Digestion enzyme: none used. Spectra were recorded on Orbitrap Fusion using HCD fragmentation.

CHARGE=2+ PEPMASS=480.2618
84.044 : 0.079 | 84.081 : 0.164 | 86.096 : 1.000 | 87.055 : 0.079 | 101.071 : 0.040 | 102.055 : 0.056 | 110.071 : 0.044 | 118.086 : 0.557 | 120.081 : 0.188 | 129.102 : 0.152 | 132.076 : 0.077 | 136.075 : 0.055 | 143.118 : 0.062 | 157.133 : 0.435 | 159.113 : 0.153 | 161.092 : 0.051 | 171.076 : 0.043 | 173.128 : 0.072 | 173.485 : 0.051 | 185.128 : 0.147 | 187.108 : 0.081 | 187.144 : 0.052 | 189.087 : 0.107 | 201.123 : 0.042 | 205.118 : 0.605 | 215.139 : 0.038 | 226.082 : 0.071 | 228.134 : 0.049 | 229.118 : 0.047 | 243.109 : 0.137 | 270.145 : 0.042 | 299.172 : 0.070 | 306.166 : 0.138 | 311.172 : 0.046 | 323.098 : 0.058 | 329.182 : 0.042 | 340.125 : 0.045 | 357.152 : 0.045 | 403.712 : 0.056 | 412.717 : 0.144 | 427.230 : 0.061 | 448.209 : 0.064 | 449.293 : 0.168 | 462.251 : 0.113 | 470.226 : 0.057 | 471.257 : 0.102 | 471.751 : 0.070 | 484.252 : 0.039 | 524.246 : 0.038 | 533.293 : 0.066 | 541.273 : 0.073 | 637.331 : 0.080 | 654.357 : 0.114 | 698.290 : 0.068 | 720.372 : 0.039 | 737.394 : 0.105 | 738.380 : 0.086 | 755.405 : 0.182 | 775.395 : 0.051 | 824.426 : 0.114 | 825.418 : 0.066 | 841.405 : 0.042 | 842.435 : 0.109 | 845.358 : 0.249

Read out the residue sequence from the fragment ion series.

Given a precursor m/z of 480.2618 and a charge of 2+, the neutral mass equals 958.509 Da.

The y-ion series, read from the C-terminus, with a start of 19.018 (water plus a proton):
y1 118.086: +99.068 = V
y2 205.118: +87.032 = S
y3 306.166: +101.048 = T
y? 533.293: +227.127 = a gap that could be A + R, or L/I + N, or Q + V
y? 775.395: +242.102 = a gap that could be N + Q
Between the last y ion and the whole peptide (MH+): 184.12 = a gap that could be A + L/I

From a start of one proton (1.007), the b ions read from the N-terminal end:
b2 185.128: +184.121 = a gap that could be A + L/I
b3 299.172: +114.044 = N
b4 427.230: +128.058 = Q
b5 484.252: +57.022 = G
b6 541.273: +57.021 = G
b7 654.357: +113.084 = L/I
b8 755.405: +101.048 = T
b9 842.435: +87.030 = S
From: last b ion; to: whole peptide (MH+ - H2O); difference: 99.07 = V

From these steps alone: [184.121 Da]NQGGLTSV. I and L are not distinguished.

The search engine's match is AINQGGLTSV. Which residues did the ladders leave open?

- AI: calculated 184.121, observed 184.121
Total: 958.508 Da calculated, 958.509 Da from the precursor.

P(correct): 0.99
Annotation: 86.096 (immonium L/I), 205.118 (y2), 118.086 (y1), 157.133 (a2), 755.405 (b8), 185.128 (b2), 306.166 (y3), 243.109 (NQ internal), 654.357 (b7), 824.426 (b9-18), 842.435 (b9), 189.087 (TS internal), 737.394 (b8-18), 471.257 (p-18(2+)), 738.380 (b8-17), 187.108 (y2-18), 637.331 (b7-17), 84.044 (immonium Q-17), 87.055 (immonium N), 541.273 (b6), 471.751 (p-17(2+)), 299.172 (b3), 533.293 (y6), 825.418 (b9-17), 427.230 (b4), 187.144 (LT-28 internal), 161.092 (TS-28 internal), 775.395 (y8), 228.134 (IN internal), 357.152 (NQGG internal), 171.076 (TS-18 internal), 329.182 (GGLT internal), 101.071 (immonium Q), 484.252 (b5), 524.246 (b6-17), 215.139 (LT internal)